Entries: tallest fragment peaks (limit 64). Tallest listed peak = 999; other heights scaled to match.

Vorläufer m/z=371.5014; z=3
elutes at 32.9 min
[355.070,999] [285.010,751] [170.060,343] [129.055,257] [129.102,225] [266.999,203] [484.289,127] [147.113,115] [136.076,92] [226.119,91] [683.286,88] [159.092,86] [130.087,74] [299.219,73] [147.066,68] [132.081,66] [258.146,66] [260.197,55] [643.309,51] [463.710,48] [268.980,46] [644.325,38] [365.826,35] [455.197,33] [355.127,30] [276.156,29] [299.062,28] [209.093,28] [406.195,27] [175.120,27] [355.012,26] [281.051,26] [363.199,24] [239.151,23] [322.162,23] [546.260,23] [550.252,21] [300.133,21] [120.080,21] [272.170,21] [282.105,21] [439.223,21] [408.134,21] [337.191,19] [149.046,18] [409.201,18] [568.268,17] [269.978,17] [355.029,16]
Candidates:
  WDKDEYEK, 0.99
Modifications: none
Precursor mass error: +0.1 ppm
Intensity explained: 21%
Cleavages seen: 7 of 7
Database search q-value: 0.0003
Protein match: Zinc finger matrin-type protein 2 (Zmat2, Q9CPW7)
Residues: 16-23
Observed mass: 1111.482 Da
Peaks accounted for: 147.113 y1, 276.156 y2, 439.223 y3, 568.268 y4, 683.286 y5, 406.195 y6 2+, 463.710 y7 2+, 129.102 y1-H2O, 130.087 y1-NH3, 258.146 y2-H2O, 550.252 y4-H2O, 455.197 y7-NH3 2+, 365.826 prec-NH3 3+, 136.076 imm Y, 159.092 imm W

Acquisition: The sample analysed here came from Mus musculus. Proteins were cut into peptides with trypsin. Precursors were fragmented using HCD; instrument: Orbitrap Exploris 480.